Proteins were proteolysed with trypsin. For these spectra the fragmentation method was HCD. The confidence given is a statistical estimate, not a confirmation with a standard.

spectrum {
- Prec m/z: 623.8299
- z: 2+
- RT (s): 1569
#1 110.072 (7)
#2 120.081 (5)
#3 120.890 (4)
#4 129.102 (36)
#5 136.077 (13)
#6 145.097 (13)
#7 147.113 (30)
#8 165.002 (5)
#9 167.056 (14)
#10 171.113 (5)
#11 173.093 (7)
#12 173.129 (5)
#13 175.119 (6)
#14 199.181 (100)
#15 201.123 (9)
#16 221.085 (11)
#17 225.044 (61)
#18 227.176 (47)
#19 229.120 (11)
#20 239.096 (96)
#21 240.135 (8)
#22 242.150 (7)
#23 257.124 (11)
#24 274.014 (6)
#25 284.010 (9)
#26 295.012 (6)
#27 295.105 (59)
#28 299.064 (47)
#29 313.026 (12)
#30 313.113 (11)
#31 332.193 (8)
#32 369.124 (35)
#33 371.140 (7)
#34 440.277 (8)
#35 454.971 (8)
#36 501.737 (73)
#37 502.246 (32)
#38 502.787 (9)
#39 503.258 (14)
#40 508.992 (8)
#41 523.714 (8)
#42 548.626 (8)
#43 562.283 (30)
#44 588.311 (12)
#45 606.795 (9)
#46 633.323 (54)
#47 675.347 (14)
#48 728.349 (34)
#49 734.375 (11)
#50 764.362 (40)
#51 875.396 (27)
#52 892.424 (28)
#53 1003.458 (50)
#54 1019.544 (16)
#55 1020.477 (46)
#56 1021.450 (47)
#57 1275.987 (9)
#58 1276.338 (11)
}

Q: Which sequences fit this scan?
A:
  IIQQMATENAK (confidence 0.99)

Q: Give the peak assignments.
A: 147.113 y1+ | 332.193 y3+ | 562.283 y5+ | 633.323 y6+ | 764.362 y7+ | 892.424 y8+ | 1020.477 y9+ | 227.176 b2+ | 129.102 y1-H2O+ | 201.123 y2-NH3+ | 875.396 y8-NH3+ | 1003.458 y9-NH3+ | 501.737 y9-H2O++ | 199.181 a2+ | 145.097 int AT-CO | 173.093 int AT | 242.150 int IQ | 257.124 int QQ